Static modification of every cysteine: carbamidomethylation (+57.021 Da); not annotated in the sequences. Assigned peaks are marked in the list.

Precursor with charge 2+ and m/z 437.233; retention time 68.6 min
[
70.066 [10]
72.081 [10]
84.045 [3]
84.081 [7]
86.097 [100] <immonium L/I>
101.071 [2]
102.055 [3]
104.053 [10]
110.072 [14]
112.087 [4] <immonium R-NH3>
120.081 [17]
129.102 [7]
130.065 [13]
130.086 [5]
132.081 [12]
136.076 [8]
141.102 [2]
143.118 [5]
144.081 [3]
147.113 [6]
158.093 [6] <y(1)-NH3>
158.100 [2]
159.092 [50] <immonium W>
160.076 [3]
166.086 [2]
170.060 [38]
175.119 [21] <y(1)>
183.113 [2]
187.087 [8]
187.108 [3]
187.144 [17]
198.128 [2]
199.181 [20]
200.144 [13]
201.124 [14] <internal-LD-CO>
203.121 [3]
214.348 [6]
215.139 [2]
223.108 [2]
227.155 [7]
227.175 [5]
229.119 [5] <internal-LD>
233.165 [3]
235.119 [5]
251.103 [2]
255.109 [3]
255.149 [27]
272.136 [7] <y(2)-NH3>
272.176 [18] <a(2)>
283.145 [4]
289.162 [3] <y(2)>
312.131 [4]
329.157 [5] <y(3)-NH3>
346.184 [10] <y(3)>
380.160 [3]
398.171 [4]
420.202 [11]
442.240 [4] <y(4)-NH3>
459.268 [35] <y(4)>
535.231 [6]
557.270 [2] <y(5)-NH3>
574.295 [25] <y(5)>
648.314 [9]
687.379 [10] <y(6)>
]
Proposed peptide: WLDLGNR
Probability correct: 0.99
Modifications: none; Explained intensity: 48%; Cleavages seen: 6 of 6; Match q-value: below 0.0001; Protein: Conserved virulence factor C (cvfC, Q931R7); Protein positions: 155-161; Species: Staphylococcus aureus

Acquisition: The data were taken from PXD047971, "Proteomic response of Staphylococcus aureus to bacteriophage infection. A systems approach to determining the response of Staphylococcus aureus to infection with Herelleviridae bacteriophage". Derived from Staphylococcus aureus. Experimental condition: strain: SA191REV (sequence type 239); material: cells; medium: LB. Protease used: trypsin. Spectra were acquired on Q Exactive HF.